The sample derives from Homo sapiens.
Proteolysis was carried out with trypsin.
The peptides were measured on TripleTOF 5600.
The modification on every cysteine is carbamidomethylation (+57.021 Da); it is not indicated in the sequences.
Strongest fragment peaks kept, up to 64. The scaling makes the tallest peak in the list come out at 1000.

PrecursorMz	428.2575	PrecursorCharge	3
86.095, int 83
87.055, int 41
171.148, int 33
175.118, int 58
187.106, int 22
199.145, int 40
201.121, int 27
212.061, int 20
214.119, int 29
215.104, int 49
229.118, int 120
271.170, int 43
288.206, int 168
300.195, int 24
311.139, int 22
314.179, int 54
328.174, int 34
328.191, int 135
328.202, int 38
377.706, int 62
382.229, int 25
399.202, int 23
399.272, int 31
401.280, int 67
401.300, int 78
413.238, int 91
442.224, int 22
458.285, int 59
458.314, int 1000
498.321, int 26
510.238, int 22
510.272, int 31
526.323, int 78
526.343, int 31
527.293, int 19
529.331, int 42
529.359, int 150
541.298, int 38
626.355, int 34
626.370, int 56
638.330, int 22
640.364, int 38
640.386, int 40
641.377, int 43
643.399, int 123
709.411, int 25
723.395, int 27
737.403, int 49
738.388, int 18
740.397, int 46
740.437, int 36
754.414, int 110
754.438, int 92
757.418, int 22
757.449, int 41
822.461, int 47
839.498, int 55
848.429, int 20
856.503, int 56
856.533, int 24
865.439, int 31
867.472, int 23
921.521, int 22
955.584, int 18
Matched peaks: 175.118 = y1 +R, 288.206 = y2 +L, 401.280 = y3 +I, 458.314 = y4 +G, 643.399 = y6 +NA, 757.418 = y7 +N, 856.503 = y8 +V, 955.584 = y9 +V, 229.118 = b2 +ID, 328.191 = b3 +V, 526.323 = b5 +VV, 640.364 = b6 +N, 754.414 = b7 +N, 626.355 = y6-17, 740.397 = y7-17, 865.439 = b9-17, 201.121 = a2, 300.195 = a3, 187.106 = internal-DV-28, 199.145 = internal-VV, 214.119 = internal-VN, 215.104 = internal-DV, 399.202 = internal-VNNA, 413.238 = internal-DVVV, 86.095 = immonium L/I, 87.055 = immonium N
Interpretation: IDVVVNNAGILR
Posterior probability: 0.99
Modifications: none; Molecular formula: C56H99N17O17; Theoretical neutral mass: 1281.7405 Da; Precursor error: +7.9 ppm; Share of listed intensity explained: 62%; Cleavages seen: 10 of 11; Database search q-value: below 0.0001; Protein: Peroxisomal multifunctional enzyme type 2 (HSD17B4, P51659); Protein positions: 93-104; Protein's organism: Homo sapiens; Observed mass: 1281.751 Da; Order not shown by the fragments: I1-D2